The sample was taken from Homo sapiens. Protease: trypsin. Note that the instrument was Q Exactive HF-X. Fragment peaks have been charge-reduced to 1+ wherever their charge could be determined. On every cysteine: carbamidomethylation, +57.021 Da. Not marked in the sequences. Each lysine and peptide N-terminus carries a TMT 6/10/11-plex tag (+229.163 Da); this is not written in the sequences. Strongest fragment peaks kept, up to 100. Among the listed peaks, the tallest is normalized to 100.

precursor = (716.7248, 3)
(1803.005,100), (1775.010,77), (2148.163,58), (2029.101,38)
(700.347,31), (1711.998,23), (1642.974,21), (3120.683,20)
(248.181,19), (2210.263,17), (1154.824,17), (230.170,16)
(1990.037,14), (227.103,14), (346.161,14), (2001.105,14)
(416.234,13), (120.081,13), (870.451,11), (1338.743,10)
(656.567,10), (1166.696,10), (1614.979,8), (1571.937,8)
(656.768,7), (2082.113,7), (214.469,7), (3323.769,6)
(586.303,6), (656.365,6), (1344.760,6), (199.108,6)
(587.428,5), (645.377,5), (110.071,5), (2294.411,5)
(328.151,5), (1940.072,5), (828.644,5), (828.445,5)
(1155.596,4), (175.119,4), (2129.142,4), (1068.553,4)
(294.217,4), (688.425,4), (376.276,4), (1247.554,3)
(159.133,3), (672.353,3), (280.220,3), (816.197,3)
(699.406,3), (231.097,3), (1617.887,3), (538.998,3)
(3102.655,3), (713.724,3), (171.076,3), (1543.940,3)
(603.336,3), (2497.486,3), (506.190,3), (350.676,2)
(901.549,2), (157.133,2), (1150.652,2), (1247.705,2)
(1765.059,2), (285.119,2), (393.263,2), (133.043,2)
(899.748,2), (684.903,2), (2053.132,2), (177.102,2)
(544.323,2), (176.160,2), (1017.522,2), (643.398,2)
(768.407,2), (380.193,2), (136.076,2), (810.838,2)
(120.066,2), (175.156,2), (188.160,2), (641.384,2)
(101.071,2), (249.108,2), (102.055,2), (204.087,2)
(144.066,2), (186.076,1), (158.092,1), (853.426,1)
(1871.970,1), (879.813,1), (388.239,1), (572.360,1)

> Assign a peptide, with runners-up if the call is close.
1. KPLKPCCACPET, 0.99

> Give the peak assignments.
102.06 y1-H2O, 120.07 y1, 133.04 imm(C(cam)), 230.17 cleaved tag, 231.10 y2-H2O, 249.11 y2, 294.22 b1²⁺, 328.15 y3-H2O, 346.16 y3, 506.19 y4, 587.43 b1, 1154.82 b4, 1543.94 a7, 1571.94 b7, 1614.98 a8, 1642.97 b8, 1775.01 a9, 1803.01 b9, 2001.11 a11, 2029.10 b11, 2148.16 parent

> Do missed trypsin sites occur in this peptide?
There are none.

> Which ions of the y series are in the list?
y1, y2, y3 and y4.

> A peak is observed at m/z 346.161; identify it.
The ion observed at m/z 346.161 is y3. It represents the last 3 residues (PET), charge 1+.